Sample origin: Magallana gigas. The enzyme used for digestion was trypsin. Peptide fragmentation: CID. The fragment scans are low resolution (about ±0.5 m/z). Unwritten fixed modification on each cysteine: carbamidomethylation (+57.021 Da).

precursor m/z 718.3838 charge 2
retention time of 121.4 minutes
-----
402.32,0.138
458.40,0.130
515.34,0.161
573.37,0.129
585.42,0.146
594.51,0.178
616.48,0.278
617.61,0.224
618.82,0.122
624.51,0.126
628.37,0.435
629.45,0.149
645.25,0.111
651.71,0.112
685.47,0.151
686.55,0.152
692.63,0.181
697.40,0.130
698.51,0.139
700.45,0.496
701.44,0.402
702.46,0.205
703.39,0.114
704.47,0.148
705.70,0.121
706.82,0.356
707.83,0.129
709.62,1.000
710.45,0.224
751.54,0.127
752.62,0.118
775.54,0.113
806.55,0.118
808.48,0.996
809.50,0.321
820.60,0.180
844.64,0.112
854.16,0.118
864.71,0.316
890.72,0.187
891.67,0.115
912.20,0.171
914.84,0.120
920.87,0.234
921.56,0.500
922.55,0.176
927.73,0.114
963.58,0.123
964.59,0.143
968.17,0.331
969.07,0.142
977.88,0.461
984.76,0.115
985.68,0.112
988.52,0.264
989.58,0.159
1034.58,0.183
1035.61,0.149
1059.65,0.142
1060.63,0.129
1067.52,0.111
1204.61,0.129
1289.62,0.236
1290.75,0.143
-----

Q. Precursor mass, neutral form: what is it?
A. Neutral mass: 1434.753 Da; formula: (m/z − 1.00728) × 2.

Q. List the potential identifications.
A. SWQILGDYNLVK
How sure: 0.99

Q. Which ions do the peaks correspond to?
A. y6 (751.54), y7 (808.48), y8 (921.56), y9 (1034.58), b3 (402.32), b4 (515.34), b5 (628.37), b6 (685.47), b8 (963.58), b11 (1289.62), p-H2O^2 (709.62), b5 M+1 (629.45), y7 M+1 (809.50), y8 M+1 (922.55), y9 M+1 (1035.61), b11 M+1 (1290.75)

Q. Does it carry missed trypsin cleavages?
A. The peptide contains none.

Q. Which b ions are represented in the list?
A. b3, b4, b5, b6, b8 and b11.